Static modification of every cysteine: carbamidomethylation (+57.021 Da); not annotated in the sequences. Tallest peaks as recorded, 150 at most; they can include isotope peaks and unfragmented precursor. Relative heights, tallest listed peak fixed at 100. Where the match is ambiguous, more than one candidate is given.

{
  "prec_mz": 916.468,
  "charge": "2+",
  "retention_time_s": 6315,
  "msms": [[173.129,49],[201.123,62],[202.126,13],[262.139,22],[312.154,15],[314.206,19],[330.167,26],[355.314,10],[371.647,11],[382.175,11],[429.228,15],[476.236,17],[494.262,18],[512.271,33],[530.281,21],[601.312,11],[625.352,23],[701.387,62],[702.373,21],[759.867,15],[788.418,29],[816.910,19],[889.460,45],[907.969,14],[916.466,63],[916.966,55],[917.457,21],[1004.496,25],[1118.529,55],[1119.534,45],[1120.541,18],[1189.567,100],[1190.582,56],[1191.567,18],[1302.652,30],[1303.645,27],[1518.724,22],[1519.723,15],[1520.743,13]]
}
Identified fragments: 262.14 -> y2 +DK, 476.24 -> y4 +DV, 701.39 -> y6 +PK, 788.42 -> y7 +S, 889.46 -> y8 +T, 1004.50 -> y9 +D, 1118.53 -> y10 +N, 1189.57 -> y11 +A, 1302.65 -> y12 +L, 1518.72 -> y14 +DT, 759.87 -> y14++, 201.12 -> b2 +SL, 314.21 -> b3 +I, 530.28 -> b5 +DT, 512.27 -> b5-H2O, 625.35 -> b6-H2O, 173.13 -> a2, 916.47 -> p++, 312.15 -> int. IDT-H2O, 330.17 -> int. IDT, 202.13 -> b2 iso1, 916.97 -> p++ iso1, 1119.53 -> y10 iso1, 1120.54 -> y10 iso2, 1303.65 -> y12 iso1, 1519.72 -> y14 iso1
Top candidate: SLIDTLANDTSPKDVDK, 99%
PTMs: none
Monoisotopic mass: 1830.9211 Da
Bond coverage: 11 of 16
Source protein: DNA-directed RNA polymerase subunit beta (rpoB, O67762)
Position in protein: 351-367

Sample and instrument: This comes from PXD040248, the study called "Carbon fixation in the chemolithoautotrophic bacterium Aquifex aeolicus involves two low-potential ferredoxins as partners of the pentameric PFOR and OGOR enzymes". The origin of the sample is Aquifex aeolicus. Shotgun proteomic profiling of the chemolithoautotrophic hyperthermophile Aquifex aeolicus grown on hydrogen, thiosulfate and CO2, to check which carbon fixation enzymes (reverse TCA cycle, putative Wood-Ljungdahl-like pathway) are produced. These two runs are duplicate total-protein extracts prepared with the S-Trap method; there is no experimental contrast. Sample conditions: strain: VF5; material: cells; medium: SME mineral medium with H2/CO2 and thiosulfate; time: late exponential phase; extract: soluble fraction. The peptides come from proteins digested with trypsin. Instrument: Q Exactive; fragmentation: HCD.